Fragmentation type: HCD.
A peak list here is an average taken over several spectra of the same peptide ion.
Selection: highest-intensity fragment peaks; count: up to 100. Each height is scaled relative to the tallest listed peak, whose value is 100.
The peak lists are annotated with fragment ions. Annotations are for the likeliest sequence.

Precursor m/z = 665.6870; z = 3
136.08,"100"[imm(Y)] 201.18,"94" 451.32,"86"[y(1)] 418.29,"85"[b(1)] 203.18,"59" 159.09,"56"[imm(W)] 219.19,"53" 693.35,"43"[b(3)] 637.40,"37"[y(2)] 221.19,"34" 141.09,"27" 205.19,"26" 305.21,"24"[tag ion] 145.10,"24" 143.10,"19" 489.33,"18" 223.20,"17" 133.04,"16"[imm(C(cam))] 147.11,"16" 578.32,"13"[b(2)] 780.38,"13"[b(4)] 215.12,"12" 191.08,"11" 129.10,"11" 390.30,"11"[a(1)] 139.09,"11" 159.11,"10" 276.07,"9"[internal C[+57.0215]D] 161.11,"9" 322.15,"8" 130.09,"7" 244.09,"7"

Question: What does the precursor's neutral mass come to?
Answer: Neutral mass: 1994.039 Da; formula: (m/z − 1.00728) × 3.

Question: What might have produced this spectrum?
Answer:
* [+304.2054]-LC[+57.0215]DSTNSLYWK[+304.2054]: confident